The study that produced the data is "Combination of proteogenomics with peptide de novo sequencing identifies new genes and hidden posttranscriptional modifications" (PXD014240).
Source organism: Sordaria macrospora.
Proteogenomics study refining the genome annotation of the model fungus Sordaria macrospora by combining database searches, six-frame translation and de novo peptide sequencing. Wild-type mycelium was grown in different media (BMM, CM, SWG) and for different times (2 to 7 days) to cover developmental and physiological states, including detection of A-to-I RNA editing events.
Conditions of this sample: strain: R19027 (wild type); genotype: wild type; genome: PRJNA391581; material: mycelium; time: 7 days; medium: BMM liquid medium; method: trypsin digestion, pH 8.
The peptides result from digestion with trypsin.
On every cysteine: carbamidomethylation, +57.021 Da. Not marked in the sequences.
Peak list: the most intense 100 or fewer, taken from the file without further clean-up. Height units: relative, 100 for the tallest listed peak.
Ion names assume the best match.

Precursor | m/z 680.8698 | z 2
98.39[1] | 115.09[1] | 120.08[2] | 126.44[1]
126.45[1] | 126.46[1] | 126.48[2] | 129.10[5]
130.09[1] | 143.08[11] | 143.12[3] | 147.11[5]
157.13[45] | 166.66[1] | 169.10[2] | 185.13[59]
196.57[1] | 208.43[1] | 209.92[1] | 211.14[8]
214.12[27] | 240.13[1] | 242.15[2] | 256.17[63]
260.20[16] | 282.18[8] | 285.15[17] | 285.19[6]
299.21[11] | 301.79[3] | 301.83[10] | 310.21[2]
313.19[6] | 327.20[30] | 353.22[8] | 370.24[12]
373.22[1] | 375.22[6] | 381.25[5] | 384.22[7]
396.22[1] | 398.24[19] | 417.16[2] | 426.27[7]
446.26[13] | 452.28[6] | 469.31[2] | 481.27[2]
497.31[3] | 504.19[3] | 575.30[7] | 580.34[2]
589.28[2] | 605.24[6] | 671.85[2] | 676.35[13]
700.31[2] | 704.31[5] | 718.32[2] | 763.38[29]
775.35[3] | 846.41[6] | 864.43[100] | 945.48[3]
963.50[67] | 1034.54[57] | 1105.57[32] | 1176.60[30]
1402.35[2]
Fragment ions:
mz,ion
864.43,y8
963.50,y9
256.17,b3
185.13,b2
1034.54,y10
157.13,a2
1105.57,y11
327.20,b4
1176.60,y12
763.38,y7
214.12,AAA internal
398.24,b5
260.20,y2
676.35,y6
446.26,y4
370.24,a5
143.08,AA internal
299.21,a4
575.30,y5
375.22,y3
313.19,AAAV internal
846.41,y8-H2O
147.11,y1
129.10,y1-H2O
497.31,b6
945.48,y9-H2O
242.15,AAV internal
469.31,a6
417.16,TEAD internal
580.34,b7-H2O
130.09,y1-NH3
115.09,AA-CO internal
Plausible peptides:
  ALAAAVTSTEADLK | secure, 99%
Molecular formula: C58H101N15O22 | Bonds covered: 12 of 13 | Source protein: Pseudouridine synthase I TruA alpha/beta domain-containing protein (SMACR_02466, A0A8S8ZTJ3) | Position in protein: 109-122 | Organism: Sordaria macrospora | Order taken from the database: A1-L2